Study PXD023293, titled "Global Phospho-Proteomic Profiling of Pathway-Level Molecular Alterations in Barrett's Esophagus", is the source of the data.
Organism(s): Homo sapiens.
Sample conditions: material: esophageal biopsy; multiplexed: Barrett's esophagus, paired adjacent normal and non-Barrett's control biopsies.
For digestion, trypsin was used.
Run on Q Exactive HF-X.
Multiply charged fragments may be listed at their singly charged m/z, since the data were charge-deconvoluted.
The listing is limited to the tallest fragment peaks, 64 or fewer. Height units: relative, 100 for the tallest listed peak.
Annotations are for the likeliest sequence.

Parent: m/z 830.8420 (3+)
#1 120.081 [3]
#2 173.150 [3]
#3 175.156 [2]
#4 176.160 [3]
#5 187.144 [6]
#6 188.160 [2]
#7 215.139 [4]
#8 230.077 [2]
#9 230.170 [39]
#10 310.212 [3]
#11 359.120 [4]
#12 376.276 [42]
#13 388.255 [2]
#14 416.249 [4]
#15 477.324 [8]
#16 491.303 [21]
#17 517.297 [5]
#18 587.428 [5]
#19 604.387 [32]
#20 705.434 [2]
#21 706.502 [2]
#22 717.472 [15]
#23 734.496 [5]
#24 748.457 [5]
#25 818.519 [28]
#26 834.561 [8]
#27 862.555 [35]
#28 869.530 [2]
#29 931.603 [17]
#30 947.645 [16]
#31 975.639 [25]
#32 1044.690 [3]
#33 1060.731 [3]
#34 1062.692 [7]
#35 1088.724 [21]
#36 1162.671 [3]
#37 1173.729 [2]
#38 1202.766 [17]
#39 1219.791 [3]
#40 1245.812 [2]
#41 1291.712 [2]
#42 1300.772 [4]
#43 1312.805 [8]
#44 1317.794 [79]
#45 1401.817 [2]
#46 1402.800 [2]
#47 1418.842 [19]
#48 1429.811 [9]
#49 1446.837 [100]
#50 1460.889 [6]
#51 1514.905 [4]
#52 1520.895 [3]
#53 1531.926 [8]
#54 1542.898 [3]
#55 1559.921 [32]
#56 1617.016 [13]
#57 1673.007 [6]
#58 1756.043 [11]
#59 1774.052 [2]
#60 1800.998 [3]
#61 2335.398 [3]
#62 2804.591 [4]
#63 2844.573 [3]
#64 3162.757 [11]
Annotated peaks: {"immonium F": 120.081, "internal IT-CO": 187.144, "internal IT": 215.139, "internal ND": 230.077, "intact tag": 230.170, "internal NDE": 359.120, "y_1": 376.276, "y_2": 491.303, "b_1": 587.428, "y_3": 604.387, "a_2": 706.502, "y_4": 717.472, "b_2": 734.496, "y_5": 818.519, "a_3": 834.561, "b_3": 862.555, "y_6": 931.603, "a_4": 947.645, "b_4": 975.639, "y_7": 1044.690, "a_5": 1060.731, "b_5": 1088.724, "y_8": 1173.729, "b_6": 1202.766, "b_7-NH3": 1300.772, "b_7": 1317.794, "y_10": 1402.800, "a_8": 1418.842, "b_8-NH3": 1429.811, "b_8": 1446.837, "a_9": 1531.926, "b_9-NH3": 1542.898, "b_9": 1559.921, "b_10": 1673.007, "b_11-H2O": 1756.043, "b_11": 1774.052}
Sequence: (tmt)-K(tmt)FQILNDEIITILDK(tmt) - 0.99
Modified residues: a TMT 6/10/11-plex tag on the N-terminus, a TMT 6/10/11-plex tag on K1 and a TMT 6/10/11-plex tag on K15
Molecular formula: C107[13C]12H199N22[15N]3O31
Calculated mass: 2489.5077 Da
Bond coverage: 14 of 14
Organism: Homo sapiens
Order not shown by the fragments: none